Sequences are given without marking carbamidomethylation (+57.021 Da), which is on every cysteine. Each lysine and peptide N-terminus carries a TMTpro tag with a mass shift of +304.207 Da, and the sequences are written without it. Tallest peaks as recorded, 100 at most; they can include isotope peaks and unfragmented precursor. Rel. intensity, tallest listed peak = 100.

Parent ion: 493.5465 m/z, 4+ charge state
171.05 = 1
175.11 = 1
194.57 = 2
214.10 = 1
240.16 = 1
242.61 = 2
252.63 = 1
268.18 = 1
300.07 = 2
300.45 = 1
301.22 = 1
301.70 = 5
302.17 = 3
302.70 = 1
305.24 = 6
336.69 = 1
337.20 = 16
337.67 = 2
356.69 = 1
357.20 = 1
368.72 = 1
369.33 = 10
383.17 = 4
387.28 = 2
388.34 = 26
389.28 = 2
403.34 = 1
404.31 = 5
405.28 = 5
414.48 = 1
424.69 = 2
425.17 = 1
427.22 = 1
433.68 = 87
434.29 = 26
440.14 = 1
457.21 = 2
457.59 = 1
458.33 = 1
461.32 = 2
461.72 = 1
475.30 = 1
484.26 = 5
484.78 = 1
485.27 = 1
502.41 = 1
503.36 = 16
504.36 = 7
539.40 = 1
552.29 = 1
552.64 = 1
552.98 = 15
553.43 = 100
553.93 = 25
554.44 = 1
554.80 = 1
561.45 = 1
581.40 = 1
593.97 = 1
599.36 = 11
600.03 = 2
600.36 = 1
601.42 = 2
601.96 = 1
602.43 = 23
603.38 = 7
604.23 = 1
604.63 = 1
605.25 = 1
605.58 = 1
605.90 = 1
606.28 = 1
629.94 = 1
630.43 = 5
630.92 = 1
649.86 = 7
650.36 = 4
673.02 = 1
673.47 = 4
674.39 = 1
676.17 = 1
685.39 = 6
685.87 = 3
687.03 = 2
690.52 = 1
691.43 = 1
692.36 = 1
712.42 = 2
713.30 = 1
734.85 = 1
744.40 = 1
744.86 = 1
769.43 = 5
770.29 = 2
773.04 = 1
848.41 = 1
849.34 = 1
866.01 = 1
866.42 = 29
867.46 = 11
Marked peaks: 484.26 y4, 599.36 y5, 712.42 y6, 769.43 y7, 866.42 y8, 649.86 y9++, 685.39 y10++, 404.31 b1, 503.36 b2, 602.43 b3, 673.47 b4, 337.20 b4++, 553.43 b5++, 630.43 b7++, 424.69 y8-H2O++, 433.68 y8++ or y9+++, 504.36 b2 isotope, 603.38 b3 isotope, 674.39 b4 isotope, 713.30 y6 isotope, 770.29 y7 isotope, 867.46 y8 isotope
ID: VVVAKPGLDGHDR
Confidence: 99%
PTMs: only the fixed ones
Calculated monoisotopic mass: 1970.1558 Da
Precursor error: +0.5 ppm
Bonds covered: 9 of 12
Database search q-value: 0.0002
Order not fixed by the main ion series: G10-R13

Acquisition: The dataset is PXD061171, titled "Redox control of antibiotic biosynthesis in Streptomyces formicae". organism=Streptomyces formicae. Sample conditions: material: whole-cell biomass; medium: SFM agar; time: 5 days growth. The proteins underwent trypsin digestion. Instrument: Orbitrap Eclipse; fragmentation: CID. MS2 resolution: low (0.5 m/z tolerance).